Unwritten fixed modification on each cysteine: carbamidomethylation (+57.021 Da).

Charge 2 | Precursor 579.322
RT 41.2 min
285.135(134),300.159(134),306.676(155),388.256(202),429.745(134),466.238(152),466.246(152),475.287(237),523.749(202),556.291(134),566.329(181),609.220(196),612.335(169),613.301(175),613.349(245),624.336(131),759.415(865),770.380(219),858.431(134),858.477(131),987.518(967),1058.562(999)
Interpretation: VAEVFHSVAAK [99%]
PTMs: none
Explained intensity: 72%
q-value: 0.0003
Precursor neutral mass: 1156.629 Da
Order not fixed by the main ion series: V8-K11
Marked peaks: 285.135 = int. FH | 300.159 = b3 | 306.676 = y6^2 | 388.256 = y4 | 429.745 = y8^2 | 475.287 = y5 | 612.335 = y6 | 759.415 = y7 | 770.380 = b7 | 858.477 = y8 | 987.518 = y9 | 1058.562 = y10

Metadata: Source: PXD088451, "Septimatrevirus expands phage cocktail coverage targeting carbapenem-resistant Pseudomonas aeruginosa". The enzyme used for digestion was trypsin. Acquisition was done on timsTOF HT.